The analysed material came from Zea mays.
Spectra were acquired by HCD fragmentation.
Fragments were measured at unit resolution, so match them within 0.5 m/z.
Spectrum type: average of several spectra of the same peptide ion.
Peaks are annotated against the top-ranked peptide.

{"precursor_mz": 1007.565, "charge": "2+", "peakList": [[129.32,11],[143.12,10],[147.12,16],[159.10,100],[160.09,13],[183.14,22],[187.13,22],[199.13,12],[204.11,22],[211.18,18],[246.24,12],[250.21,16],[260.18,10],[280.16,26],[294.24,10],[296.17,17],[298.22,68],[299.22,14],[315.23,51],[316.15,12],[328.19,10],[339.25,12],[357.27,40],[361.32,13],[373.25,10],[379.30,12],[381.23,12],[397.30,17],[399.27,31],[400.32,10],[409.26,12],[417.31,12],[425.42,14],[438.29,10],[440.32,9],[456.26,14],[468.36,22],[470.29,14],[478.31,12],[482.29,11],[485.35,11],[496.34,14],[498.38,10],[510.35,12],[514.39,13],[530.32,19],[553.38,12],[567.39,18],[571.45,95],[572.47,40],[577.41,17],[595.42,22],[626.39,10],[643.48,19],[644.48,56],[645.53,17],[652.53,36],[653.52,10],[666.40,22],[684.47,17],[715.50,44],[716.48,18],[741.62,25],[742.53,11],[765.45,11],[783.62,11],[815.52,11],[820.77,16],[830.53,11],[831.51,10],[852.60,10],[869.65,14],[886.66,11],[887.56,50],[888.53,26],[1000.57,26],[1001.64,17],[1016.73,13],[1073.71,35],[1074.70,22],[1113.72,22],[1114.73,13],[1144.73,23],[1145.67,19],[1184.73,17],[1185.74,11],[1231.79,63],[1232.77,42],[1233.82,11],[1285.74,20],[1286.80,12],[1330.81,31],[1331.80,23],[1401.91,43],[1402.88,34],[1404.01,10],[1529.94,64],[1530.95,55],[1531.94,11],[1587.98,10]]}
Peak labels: y1 +K at 147.12, y2 +L at 260.18, y3 +L at 373.25, y5 +PT at 571.45, y7 +GL at 741.62, y8 +Q at 869.65, y9 +F at 1016.73, y10 +G at 1073.71, y11 +A at 1144.73, y12 +S at 1231.79, y13 +V at 1330.81, y14 +A at 1401.91, y16 +SV at 1587.98, b5 at 514.39, b8 +VAV at 783.62, b2-18 at 199.13, b3-18 at 296.17, b4-18 at 409.26, b5-18 at 496.34, b6-18 at 595.42, b7-18 at 666.40, b8-18 at 765.45, a4 at 399.27, b7 or y6 at 684.47, y8-17 or b9-18 at 852.60, y5 13C at 572.47, y7 13C at 742.53, y10 13C at 1074.70, y12 13C at 1232.77, y13 13C at 1331.80, y14 13C at 1402.88
Best hit: ESPLSVAVSAGFQGLPTLLK
Estimated probability: 99%
Modifications: none; Elemental formula: C92H152N22O28; Theoretical neutral mass: 2013.1146 Da; Backbone bonds with an ion: 14 of 19; Residues whose order the peaks leave open: E1-L4, G14-L15, P16-T17